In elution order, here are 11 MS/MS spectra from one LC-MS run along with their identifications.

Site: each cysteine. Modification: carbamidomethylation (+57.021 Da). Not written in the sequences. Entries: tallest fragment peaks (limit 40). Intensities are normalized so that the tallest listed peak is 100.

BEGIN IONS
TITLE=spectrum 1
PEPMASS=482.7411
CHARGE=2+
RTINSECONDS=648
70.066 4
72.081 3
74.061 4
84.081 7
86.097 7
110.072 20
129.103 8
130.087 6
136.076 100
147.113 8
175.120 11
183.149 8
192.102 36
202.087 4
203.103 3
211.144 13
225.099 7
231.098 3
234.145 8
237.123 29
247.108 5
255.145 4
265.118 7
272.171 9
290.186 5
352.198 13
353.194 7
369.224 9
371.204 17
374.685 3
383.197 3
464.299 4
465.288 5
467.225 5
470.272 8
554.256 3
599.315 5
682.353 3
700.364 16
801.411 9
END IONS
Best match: YTTEVHSK (prob. 99%)
Chemical formula: C42H65N11O15
Monoisotopic mass: 963.4662 Da
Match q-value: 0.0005
Matched peaks: y1 at 147.113 | y2 at 234.145 | y3 at 371.204 | y4 at 470.272 | y5 at 599.315 | y6 at 700.364 | y7 at 801.411 | b2 at 265.118 | y1-18 at 129.103 | y1-17 at 130.087 | y3-18 at 353.194 | y6-18 at 682.353 | b2-18 at 247.108 | a2 at 237.123 | int TT at 203.103 | int HS at 225.099 | int TE at 231.098 | int TEVH at 467.225 | imm. V at 72.081 | imm. T at 74.061 | imm. K-17 at 84.081 | imm. H at 110.072 | imm. Y at 136.076

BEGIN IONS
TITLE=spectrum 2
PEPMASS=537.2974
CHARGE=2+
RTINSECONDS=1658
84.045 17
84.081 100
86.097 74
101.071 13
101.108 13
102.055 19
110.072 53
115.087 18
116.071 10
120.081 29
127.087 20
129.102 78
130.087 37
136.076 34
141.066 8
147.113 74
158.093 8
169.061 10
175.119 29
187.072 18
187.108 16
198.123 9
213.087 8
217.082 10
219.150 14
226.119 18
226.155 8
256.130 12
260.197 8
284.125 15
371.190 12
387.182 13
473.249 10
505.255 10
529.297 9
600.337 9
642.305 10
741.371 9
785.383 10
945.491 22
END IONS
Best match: KPDDVTTGLK (prob. 90%)
Chemical formula: C46H80N12O17
Monoisotopic mass: 1072.5764 Da
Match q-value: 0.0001
Taxon: Caenorhabditis elegans
Matched peaks: y1 at 147.113 | y2 at 260.197 | y9 at 945.491 | y9^2 at 473.249 | b2 at 226.155 | y1-18 at 129.102 | y1-17 at 130.087 | a1 at 101.108 | imm. K-17 at 84.081 | imm. L/I at 86.097

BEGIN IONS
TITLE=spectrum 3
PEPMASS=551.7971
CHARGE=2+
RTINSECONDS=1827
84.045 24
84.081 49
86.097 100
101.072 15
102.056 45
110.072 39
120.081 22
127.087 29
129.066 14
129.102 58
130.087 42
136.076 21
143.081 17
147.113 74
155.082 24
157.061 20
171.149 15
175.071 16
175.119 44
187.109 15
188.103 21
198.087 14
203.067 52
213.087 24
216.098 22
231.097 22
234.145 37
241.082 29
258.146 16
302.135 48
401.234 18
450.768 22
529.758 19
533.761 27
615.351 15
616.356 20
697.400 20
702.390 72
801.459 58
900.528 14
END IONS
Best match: SDVVNIRGDK (prob. 90%)
Chemical formula: C45H79N15O17
Monoisotopic mass: 1101.5778 Da
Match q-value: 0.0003
Taxon: Caenorhabditis elegans
Matched peaks: y1 at 147.113 | y6 at 702.390 | y7 at 801.459 | y7^2 at 401.234 | y8 at 900.528 | y8^2 at 450.768 | b2 at 203.067 | b3 at 302.135 | y1-18 at 129.102 | y1-17 at 130.087 | a2 at 175.071 | imm. K-17 at 84.081 | imm. L/I at 86.097

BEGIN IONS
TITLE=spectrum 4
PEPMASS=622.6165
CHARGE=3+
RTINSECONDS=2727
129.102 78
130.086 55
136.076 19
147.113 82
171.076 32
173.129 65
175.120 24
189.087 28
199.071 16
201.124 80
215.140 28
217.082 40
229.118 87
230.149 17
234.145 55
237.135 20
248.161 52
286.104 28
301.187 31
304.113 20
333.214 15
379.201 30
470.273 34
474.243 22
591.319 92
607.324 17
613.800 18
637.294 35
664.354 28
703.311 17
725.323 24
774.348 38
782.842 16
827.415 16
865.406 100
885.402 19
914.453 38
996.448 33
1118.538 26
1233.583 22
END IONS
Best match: ISTDSEDGFSYGHHVSK (prob. 99%)
Chemical formula: C80H116N22O30
Monoisotopic mass: 1864.8228 Da
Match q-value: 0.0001
Taxon: Caenorhabditis elegans
Matched peaks: y1 at 147.113 | y2 at 234.145 | y3 at 333.214 | y4 at 470.273 | y6 at 664.354 | y7 at 827.415 | y8 at 914.453 | y10 at 1118.538 | y13^2 at 725.323 | y14^2 at 782.842 | b2 at 201.124 | y1-18 at 129.102 | y1-17 at 130.086 | a2 at 173.129 | int STD-18 at 286.104 | int STD at 304.113 | imm. Y at 136.076

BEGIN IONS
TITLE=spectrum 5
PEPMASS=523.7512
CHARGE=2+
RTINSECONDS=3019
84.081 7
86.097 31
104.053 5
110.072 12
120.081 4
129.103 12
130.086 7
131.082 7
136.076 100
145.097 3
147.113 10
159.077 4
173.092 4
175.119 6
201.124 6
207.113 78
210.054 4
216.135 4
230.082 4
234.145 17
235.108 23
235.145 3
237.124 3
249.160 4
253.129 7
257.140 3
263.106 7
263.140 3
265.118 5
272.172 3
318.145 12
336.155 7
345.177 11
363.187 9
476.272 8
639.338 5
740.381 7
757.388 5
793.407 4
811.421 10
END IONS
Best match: SAMDEIQPR (prob. 90%)
Chemical formula: C42H71N13O16S
Monoisotopic mass: 1045.4862 Da
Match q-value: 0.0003
Taxon: Caenorhabditis elegans
Matched peaks: y1 at 175.119 | y2 at 272.172 | y6 at 757.388 | b2 at 159.077 | a2 at 131.082 | imm. L/I at 86.097 | imm. M at 104.053
Further peaks fit a co-eluting peptide: AYATYIESK (2+, m/z 523.26): y1 at 147.113 | y2 at 234.145 | b2 at 235.108 | y3 at 363.187 | y4 at 476.272 | y5 at 639.338 | y6 at 740.381 | y7 at 811.421

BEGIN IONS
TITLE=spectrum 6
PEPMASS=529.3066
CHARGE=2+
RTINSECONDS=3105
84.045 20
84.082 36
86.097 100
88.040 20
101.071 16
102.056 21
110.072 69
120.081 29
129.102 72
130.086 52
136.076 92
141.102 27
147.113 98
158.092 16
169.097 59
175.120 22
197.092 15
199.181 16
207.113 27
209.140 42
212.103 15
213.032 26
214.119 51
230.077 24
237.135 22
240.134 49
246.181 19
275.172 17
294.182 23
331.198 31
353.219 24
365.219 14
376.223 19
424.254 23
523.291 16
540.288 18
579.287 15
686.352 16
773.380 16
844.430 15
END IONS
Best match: HVYILTPSK (prob. 90%)
Chemical formula: C50H80N12O13
Monoisotopic mass: 1056.5968 Da
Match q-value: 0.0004
Taxon: Caenorhabditis elegans
Matched peaks: y1 at 147.113 | y3 at 331.198 | b2 at 237.135 | y1-18 at 129.102 | y1-17 at 130.086 | a2 at 209.140 | int VYI at 376.223 | imm. K-17 at 84.082 | imm. L/I at 86.097 | imm. H at 110.072 | imm. Y at 136.076

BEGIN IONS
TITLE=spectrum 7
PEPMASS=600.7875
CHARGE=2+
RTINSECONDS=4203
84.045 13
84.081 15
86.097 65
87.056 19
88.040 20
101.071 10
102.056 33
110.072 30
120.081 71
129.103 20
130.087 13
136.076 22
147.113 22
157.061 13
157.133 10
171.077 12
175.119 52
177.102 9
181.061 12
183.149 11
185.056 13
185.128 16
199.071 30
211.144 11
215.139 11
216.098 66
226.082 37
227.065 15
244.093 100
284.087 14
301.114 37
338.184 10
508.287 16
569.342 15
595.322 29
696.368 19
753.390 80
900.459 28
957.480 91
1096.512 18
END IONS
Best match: NEGFGTSGLYR (prob. 99%)
Chemical formula: C52H77N15O18
Monoisotopic mass: 1199.5571 Da
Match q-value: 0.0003
Taxon: Caenorhabditis elegans
Matched peaks: y1 at 175.119 | y2 at 338.184 | y4 at 508.287 | y5 at 595.322 | y6 at 696.368 | y7 at 753.390 | y8 at 900.459 | y9 at 957.480 | b2 at 244.093 | b3 at 301.114 | b2-18 at 226.082 | b2-17 at 227.065 | b3-17 at 284.087 | a1 at 87.056 | a2 at 216.098 | imm. E-18 at 84.045 | imm. L/I at 86.097 | imm. E at 102.056 | imm. F at 120.081 | imm. Y at 136.076

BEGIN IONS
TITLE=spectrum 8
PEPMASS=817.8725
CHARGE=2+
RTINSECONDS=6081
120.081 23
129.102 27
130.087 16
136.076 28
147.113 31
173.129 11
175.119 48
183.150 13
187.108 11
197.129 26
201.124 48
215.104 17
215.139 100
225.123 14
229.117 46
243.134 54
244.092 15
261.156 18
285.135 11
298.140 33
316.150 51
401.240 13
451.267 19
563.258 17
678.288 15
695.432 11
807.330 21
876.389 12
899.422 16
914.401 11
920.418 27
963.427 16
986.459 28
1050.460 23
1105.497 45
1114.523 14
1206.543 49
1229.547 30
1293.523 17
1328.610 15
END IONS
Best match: EIVDQSSYM[+15.9949]DYLR (prob. 99%)
Chemical formula: C70H107N17O26S
Monoisotopic mass: 1633.7294 Da
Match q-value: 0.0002
Taxon: Caenorhabditis elegans
Matched peaks: y1 at 175.119 | y3 at 451.267 | y6 at 876.389 | y7 at 963.427 | y8 at 1050.460 | y10 at 1293.523 | b2 at 243.134 | y7-64 at 899.422 | y8-64 at 986.459 | y9-64 at 1114.523 | y10-64 at 1229.547 | y11-64 at 1328.610 | b2-18 at 225.123 | a2 at 215.139 | imm. Y at 136.076

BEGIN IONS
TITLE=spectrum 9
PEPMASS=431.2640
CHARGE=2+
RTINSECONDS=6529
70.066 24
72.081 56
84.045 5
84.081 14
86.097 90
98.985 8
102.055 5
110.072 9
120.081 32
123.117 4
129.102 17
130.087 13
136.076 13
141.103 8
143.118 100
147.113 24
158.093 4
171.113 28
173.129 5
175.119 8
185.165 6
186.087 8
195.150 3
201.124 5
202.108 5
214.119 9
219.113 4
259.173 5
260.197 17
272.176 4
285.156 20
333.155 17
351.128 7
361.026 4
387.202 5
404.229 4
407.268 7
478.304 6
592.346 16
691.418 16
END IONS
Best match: GLVNAFLK (prob. 99%)
Chemical formula: C41H68N10O10
Monoisotopic mass: 860.5120 Da
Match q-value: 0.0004
Taxon: Caenorhabditis elegans
Matched peaks: y1 at 147.113 | y2 at 260.197 | y3 at 407.268 | y4 at 478.304 | y5 at 592.346 | y6 at 691.418 | b2 at 171.113 | y1-18 at 129.102 | y1-17 at 130.087 | a2 at 143.118 | int NA-28 at 158.093 | int NA at 186.087 | int VN at 214.119 | int AF at 219.113 | int VNA at 285.156 | int NAF at 333.155 | imm. V at 72.081 | imm. K-17 at 84.081 | imm. L/I at 86.097 | imm. F at 120.081

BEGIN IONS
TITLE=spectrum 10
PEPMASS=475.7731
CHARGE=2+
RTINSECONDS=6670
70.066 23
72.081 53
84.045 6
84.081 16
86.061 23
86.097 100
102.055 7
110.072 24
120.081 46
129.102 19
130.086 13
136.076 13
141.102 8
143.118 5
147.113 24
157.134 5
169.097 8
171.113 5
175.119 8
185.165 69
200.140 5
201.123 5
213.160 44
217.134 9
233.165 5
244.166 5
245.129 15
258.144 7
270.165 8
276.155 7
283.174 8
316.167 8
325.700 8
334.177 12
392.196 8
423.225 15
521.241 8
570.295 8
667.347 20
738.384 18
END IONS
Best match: VLAPFFEK (prob. 99%)
Chemical formula: C48H71N9O11
Monoisotopic mass: 949.5273 Da
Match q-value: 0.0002
Taxon: Caenorhabditis elegans
Matched peaks: y1 at 147.113 | y2 at 276.155 | y3 at 423.225 | y4 at 570.295 | y5 at 667.347 | y5^2 at 334.177 | y6 at 738.384 | b2 at 213.160 | y1-18 at 129.102 | y1-17 at 130.086 | y2-18 at 258.144 | a2 at 185.165 | int AP-28 at 141.102 | int AP at 169.097 | int PF-28 at 217.134 | int PF at 245.129 | int APF at 316.167 | int PFF at 392.196 | int PFFE at 521.241 | imm. P at 70.066 | imm. V at 72.081 | imm. E-18 at 84.045 | imm. K-17 at 84.081 | imm. L/I at 86.097 | imm. E at 102.055 | imm. F at 120.081

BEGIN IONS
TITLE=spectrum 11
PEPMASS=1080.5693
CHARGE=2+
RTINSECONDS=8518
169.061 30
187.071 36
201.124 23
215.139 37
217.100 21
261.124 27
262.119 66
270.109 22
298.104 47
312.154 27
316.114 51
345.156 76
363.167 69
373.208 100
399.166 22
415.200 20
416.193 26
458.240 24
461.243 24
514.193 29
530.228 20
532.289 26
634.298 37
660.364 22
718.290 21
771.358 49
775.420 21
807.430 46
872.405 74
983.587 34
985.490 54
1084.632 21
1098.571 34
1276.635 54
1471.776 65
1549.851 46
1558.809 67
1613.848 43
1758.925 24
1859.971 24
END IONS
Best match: FNTIAPGLM[+15.9949]DTPLLSSLPEK (prob. 90%)
Chemical formula: C97H158N22O31S
Monoisotopic mass: 2159.1184 Da
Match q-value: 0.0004
Taxon: Caenorhabditis elegans
Matched peaks: y3 at 373.208 | y6 at 660.364 | y9 at 983.587 | y10 at 1084.632 | y15 at 1613.848 | y15^2 at 807.430 | b2 at 262.119 | b3 at 363.167 | y15-64 at 1549.851 | b3-18 at 345.156 | b4-18 at 458.240 | int PGLM[+15.9949] at 415.200 | int PGLM[+15.9949]D at 530.228
Further peaks fit a co-eluting peptide: EGEFSLTGSDDEITSISPYLIITHNCNVK (3+, m/z 1080.52): b2 at 187.071 | b3 at 316.114 | y5 at 634.298 | y6 at 771.358 | y7 at 872.405 | y8 at 985.490 | y9 at 1098.571 | y12 at 1471.776 | y13 at 1558.809 | y15 at 1758.925 | y16 at 1859.971

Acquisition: Species listed for the study: Caenorhabditis elegans and Homo sapiens. The sample was digested using trypsin. Run on Q Exactive HF, fragmented with HCD.